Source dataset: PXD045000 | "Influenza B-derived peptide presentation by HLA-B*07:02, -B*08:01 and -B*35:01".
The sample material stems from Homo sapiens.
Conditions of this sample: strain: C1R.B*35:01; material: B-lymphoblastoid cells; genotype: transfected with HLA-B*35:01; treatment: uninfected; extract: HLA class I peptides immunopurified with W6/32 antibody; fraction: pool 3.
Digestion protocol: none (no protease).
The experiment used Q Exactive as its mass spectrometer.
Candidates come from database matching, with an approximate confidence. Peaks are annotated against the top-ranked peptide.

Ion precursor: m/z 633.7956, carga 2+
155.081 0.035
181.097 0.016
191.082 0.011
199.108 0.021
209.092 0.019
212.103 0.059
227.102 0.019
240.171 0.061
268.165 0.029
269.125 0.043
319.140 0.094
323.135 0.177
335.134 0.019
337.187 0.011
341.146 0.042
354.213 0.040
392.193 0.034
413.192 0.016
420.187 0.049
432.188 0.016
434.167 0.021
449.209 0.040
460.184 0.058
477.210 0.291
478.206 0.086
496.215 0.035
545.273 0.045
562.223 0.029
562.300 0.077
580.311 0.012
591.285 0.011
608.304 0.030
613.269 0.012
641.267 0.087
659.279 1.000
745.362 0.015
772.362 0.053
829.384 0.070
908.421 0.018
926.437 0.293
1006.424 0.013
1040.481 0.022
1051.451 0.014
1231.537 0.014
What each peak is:
| m/z | ion |
|---|---|
| 319.140 | y2 +HY |
| 434.167 | y3 +D |
| 562.223 | y5 +GA |
| 659.279 | y6 +P |
| 772.362 | y7 +I |
| 829.384 | y8 +G |
| 926.437 | y9 +P |
| 1040.481 | y10 +N |
| 227.102 | b2 +EP |
| 341.146 | b3 +N |
| 608.304 | b6 +PGI |
| 641.267 | y6-H2O |
| 908.421 | y9-H2O |
| 209.092 | b2-H2O |
| 323.135 | b3-H2O |
| 420.187 | b4-H2O |
| 477.210 | b5-H2O |
| 199.108 | a2 |
| 580.311 | a6 |
| 155.081 | internal-PG |
| 212.103 | internal-PN |
| 268.165 | internal-PGI |
| 269.125 | internal-NPG |
| 478.206 | internal-PGADH |
Top hit: EPNPGIPGADHY
Posterior probability: 99%
Elemental formula: C56H79N15O19
Theoretical neutral mass: 1265.5677 Da
Precursor error: +7.1 ppm
Cleavages seen: 8 of 11
From protein: Lysine-specific demethylase 6B (KDM6B, O15054)
Observed mass: 1265.577 Da